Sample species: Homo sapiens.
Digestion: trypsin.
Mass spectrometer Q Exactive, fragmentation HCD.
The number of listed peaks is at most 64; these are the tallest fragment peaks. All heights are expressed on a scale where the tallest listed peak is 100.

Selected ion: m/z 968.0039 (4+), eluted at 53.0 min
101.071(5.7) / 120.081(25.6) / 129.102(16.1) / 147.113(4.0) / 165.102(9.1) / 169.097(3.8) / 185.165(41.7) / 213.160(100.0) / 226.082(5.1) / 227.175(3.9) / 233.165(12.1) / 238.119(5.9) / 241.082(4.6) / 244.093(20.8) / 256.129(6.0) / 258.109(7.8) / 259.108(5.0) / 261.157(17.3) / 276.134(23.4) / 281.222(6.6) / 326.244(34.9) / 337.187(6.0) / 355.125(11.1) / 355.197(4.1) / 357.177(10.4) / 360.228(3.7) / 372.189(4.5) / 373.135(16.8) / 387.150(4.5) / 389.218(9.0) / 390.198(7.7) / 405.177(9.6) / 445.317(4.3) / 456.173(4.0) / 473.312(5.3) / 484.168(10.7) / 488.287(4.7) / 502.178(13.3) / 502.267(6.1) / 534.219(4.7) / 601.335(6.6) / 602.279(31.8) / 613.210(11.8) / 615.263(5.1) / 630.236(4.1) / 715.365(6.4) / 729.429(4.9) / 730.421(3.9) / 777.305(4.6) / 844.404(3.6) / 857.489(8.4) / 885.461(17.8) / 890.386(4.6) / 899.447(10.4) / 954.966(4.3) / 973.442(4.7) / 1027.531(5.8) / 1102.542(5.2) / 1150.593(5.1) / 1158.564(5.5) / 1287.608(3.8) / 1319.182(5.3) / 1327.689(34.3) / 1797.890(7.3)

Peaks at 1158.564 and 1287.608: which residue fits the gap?
Gap: 129.044 | Match: glutamate (E) | Residue mass: 129.043

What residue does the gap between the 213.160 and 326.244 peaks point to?
Gap: 113.084 | Match: leucine or isoleucine (L/I) | Residue mass: 113.084

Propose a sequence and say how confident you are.
VLIFQEENEIPASVFVKQPVSGAVEGKEELPDENK - 0.99

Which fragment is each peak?
b2 213.160, a2 185.165, b3 326.244, y25^2 1327.689, y5 602.279, imm(F) 120.081, internal FQ 276.134, internal EN 244.093, y25^3 885.461, y2 261.157, internal EEN 373.135, y1-H2O 129.102, internal EENE 502.178, internal EEN-H2O 355.125, internal NEI 357.177, y17^2 899.447, internal FQE 405.177, internal IFQ 389.218, internal QE 258.109, y3 390.198, y17 1797.890, internal PASVFV 601.335, y6 715.365, internal PASVF 502.267, internal PAS 256.129, internal PAS-H2O 238.119, y19^2 1027.531, imm(Q) 101.071, y10 1158.564, b4 473.312, y25-NH3^2 1319.182, b9 1102.542, y21^2 1150.593, internal EN-H2O 226.082, y8 973.442, internal FQEE 534.219, y3-H2O 372.189, internal QEE 387.150, a4 445.317, y18-NH3^2 954.966, internal PASV 355.197, internal PDEN 456.173, y1 147.113, internal LI 227.175, y11 1287.608, internal PA 169.097, y7 844.404

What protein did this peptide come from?
Caveolae-associated protein 2 (CAVIN2, O95810), residues 157 to 191.

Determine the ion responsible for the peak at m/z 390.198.
That peak, m/z 390.198, is y3: the last 3 residues (ENK), charge 1+.

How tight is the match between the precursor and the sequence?
With a calculated m/z of 968.0018, the error comes to +2.1 ppm.